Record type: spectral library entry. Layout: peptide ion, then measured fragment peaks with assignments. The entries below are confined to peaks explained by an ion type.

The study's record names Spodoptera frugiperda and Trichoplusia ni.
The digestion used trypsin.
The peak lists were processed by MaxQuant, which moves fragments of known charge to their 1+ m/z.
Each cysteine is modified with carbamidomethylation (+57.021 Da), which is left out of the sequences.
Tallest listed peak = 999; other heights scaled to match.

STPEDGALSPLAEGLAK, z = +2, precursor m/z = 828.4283
    (129.102,130) <y1-H2O>
    (130.086,74) <y1-NH3>
    (147.113,165) <y1>
    (161.092,154) <a2>
    (171.113,29) <int(GL)>
    (183.149,48) <int(PL-CO)>
    (189.087,111) <b2>
    (199.108,646) <int(TP)>
    (200.140,51) <y2-H2O>
    (201.124,134) <y2-NH3>
    (209.092,27) <int(PE-H2O)>
    (211.144,64) <int(PL)>
    (218.150,230) <y2>
    (227.103,804) <int(PE)>
    (242.150,30) <int(GAL)>
    (244.093,120) <int(DGA)>
    (258.109,38) <int(AEG)>
    (268.129,49) <b3-H2O>
    (282.181,165) <int(PLA)>
    (298.176,47) <int(LSP)>
    (329.182,37) <int(GALS)>
    (331.234,63) <y3>
    (342.130,999) <int(PED)>
    (357.177,52) <int(DGAL)>
    (369.214,61) <int(ALSP)>
    (371.193,46) <int(LAEG)>
    (373.135,38) <int(EDGA)>
    (388.256,416) <y4>
    (399.150,147) <int(PEDG)>
    (411.222,116) <int(PLAE)>
    (468.246,60) <int(PLAEG)>
    (470.189,323) <int(PEDGA)>
    (499.290,37) <y5-H2O>
    (512.198,42) <b5-H2O>
    (517.299,222) <y5>
    (581.330,105) <int(PLAEGL)>
    (583.272,145) <int(PEDGAL)>
    (588.336,228) <y6>
    (640.258,33) <b7-H2O>
    (701.419,41) <y7>
    (780.463,28) <y8-H2O>
    (781.453,36) <y8-NH3>
    (798.472,877) <y8>
    (867.494,39) <y9-H2O>
    (885.503,817) <y9>
    (998.588,468) <y10>
    (1069.626,115) <y11>
    (1126.647,275) <y12>
    (1223.656,33) <y13-H2O>
    (1241.675,379) <y13>
    (1352.707,35) <y14-H2O>
    (1370.717,135) <y14>
    (1449.759,105) <y15-H2O>
    (1467.768,270) <y15>
Probability: 99%

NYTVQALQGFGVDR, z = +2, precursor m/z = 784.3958
    (112.087,31) <R-NH3 immonium>
    (120.081,999) <F immonium>
    (136.076,227) <Y immonium>
    (158.092,56) <y1-NH3>
    (173.128,64) <int(TV-CO)>
    (175.119,487) <y1>
    (200.139,39) <int(VQ-CO)>
    (201.123,54) <int(TV)>
    (228.134,49) <int(VQ)>
    (242.150,57) <int(LQ)>
    (250.119,238) <a2>
    (261.087,61) <b2-NH3>
    (262.118,140) <int(GFG)>
    (278.113,188) <b2>
    (290.146,41) <y2>
    (361.149,273) <b3-H2O>
    (379.160,54) <b3>
    (446.236,63) <y4>
    (460.221,30) <b4-H2O>
    (650.325,140) <y6>
    (761.354,44) <y7-NH3>
    (778.382,111) <y7>
    (790.410,98) <b7>
    (891.468,137) <y8>
    (962.503,198) <y9>
    (1072.563,40) <y10-H2O>
    (1073.537,90) <y10-NH3>
    (1090.564,223) <y10>
    (1189.630,127) <y11>
    (1290.681,123) <y12>
Probability: 99%

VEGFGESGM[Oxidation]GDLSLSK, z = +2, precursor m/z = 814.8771
    (120.081,638) <F immonium>
    (129.102,313) <y1-H2O>
    (130.086,164) <y1-NH3>
    (147.113,310) <y1>
    (159.077,68) <int(EG-CO)>
    (169.061,54) <int(EG-H2O)>
    (177.102,382) <int(GF-CO)>
    (187.071,504) <int(EG)>
    (201.123,999) <a2>
    (205.097,294) <int(GF)>
    (216.134,112) <y2-H2O>
    (229.118,989) <b2>
    (234.145,578) <y2>
    (262.119,186) <int(GFG)>
    (274.103,102) <int(GES)>
    (286.140,937) <b3>
    (316.129,142) <int(EGF-H2O)>
    (334.140,177) <int(EGF)>
    (347.229,230) <y3>
    (391.161,92) <int(EGFG)>
    (421.173,62) <int(FGES)>
    (434.261,422) <y4>
    (547.346,391) <y5>
    (662.376,52) <y6>
    (719.394,367) <y7>
    (802.434,67) <y8-CH4SO>
    (859.451,259) <y9-CH4SO>
    (866.431,81) <y8>
    (923.450,289) <y9>
    (946.486,491) <y10-CH4SO>
    (992.475,69) <y10-H2O>
    (1010.482,465) <y10>
    (1132.547,479) <y12-CH4SO>
    (1139.523,134) <y11>
    (1178.528,54) <y12-H2O>
    (1196.547,400) <y12>
    (1336.639,210) <y14-CH4SO>
    (1343.614,64) <y13>
    (1400.648,91) <y14>
Probability: 99%

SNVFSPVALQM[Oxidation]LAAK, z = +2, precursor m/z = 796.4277
    (120.081,260) <F immonium>
    (129.102,234) <y1-H2O>
    (130.087,121) <y1-NH3>
    (147.113,231) <y1>
    (174.088,41) <a2>
    (185.057,61) <b2-NH3>
    (200.140,40) <y2-H2O>
    (201.124,171) <y2-NH3>
    (202.082,999) <b2>
    (218.150,83) <y2>
    (256.165,98) <int(LAA)>
    (268.166,64) <int(PVA)>
    (273.156,52) <a3>
    (284.162,104) <int(SPV)>
    (301.151,361) <b3>
    (313.189,43) <int(ALQ)>
    (402.270,28) <y4>
    (403.200,33) <int(M[Oxidation]LAA)>
    (460.221,28) <int(ALQM[Oxidation])>
    (485.310,29) <y5-CH4SO>
    (509.312,45) <int(PVALQ)>
    (549.309,43) <y5>
    (677.366,29) <y6>
    (790.443,85) <y7>
    (861.488,112) <y8>
    (993.611,197) <y10-CH4SO>
    (1057.611,187) <y10>
    (1080.647,97) <y11-CH4SO>
    (1144.645,76) <y11>
    (1227.708,44) <y12-CH4SO>
Probability: 99%

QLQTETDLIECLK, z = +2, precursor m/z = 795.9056
    (129.102,415) <y1-H2O>
    (130.086,236) <y1-NH3>
    (133.043,155) <C(cam) immonium>
    (147.113,470) <y1>
    (201.123,103) <int(DL-CO)>
    (203.102,66) <int(TE-CO)>
    (212.103,239) <int(QT-H2O)>
    (213.087,274) <int(TE-H2O)>
    (214.155,999) <a2>
    (215.139,63) <int(IE-CO)>
    (224.139,487) <b2-H2O>
    (225.123,362) <b2-NH3>
    (229.118,78) <int(DL)>
    (230.114,109) <int(QT)>
    (231.097,127) <int(TE)>
    (242.150,460) <b2>
    (243.134,118) <int(IE)>
    (246.127,123) <int(CL-CO)>
    (260.197,278) <y2>
    (274.122,97) <int(CL)>
    (290.081,121) <int(EC)>
    (312.154,140) <int(TDL-H2O)>
    (330.166,101) <int(TDL)>
    (342.201,74) <int(DLI)>
    (352.198,239) <b3-H2O>
    (353.181,547) <b3-NH3>
    (370.209,180) <b3>
    (420.229,732) <y3>
    (447.172,59) <int(TETD)>
    (454.229,242) <b4-NH3>
    (531.260,275) <y4-H2O>
    (549.271,800) <y4>
    (662.356,397) <y5>
    (775.440,477) <y6>
    (798.360,195) <b7-H2O>
    (890.468,298) <y7>
    (911.448,233) <b8-H2O>
    (991.513,684) <y8>
    (1024.530,80) <b9-H2O>
    (1102.538,135) <y9-H2O>
    (1120.555,332) <y9>
    (1153.567,107) <b10-H2O>
    (1221.605,649) <y10>
    (1331.652,59) <y11-H2O>
    (1332.637,275) <y11-NH3>
    (1349.665,192) <y11>
Probability: 99%

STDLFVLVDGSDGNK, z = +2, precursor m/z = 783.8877
    (120.081,431) <F immonium>
    (129.102,363) <y1-H2O>
    (130.086,95) <y1-NH3>
    (147.113,183) <y1>
    (161.092,109) <a2>
    (171.076,284) <b2-H2O>
    (185.165,112) <int(VL-CO)>
    (189.087,118) <b2>
    (201.123,192) <int(DL-CO)>
    (213.159,110) <int(VL)>
    (217.082,52) <int(TD)>
    (219.149,127) <int(FV-CO)>
    (229.118,147) <int(DL)>
    (244.129,25) <y2-NH3>
    (247.144,146) <int(FV)>
    (261.158,277) <y2>
    (286.104,653) <b3-H2O>
    (301.151,51) <y3-NH3>
    (304.114,999) <b3>
    (318.177,377) <y3>
    (330.165,105) <int(TDL)>
    (360.228,119) <int(LFV)>
    (375.114,83) <int(DGSD)>
    (376.186,170) <int(DLF)>
    (389.202,180) <a4>
    (399.189,102) <b4-H2O>
    (417.198,270) <b4>
    (475.255,78) <int(DLFV)>
    (520.237,127) <y5>
    (536.273,72) <a5>
    (546.255,129) <b5-H2O>
    (559.250,42) <y6-H2O>
    (560.236,42) <y6-NH3>
    (564.267,131) <b5>
    (577.257,607) <y6>
    (663.333,69) <b6>
    (674.274,42) <y7-H2O>
    (675.262,50) <y7-NH3>
    (692.284,505) <y7>
    (773.343,49) <y8-H2O>
    (791.352,501) <y8>
    (904.437,733) <y9>
    (1003.505,410) <y10>
    (1132.562,35) <y11-H2O>
    (1150.576,291) <y11>
Probability: 99%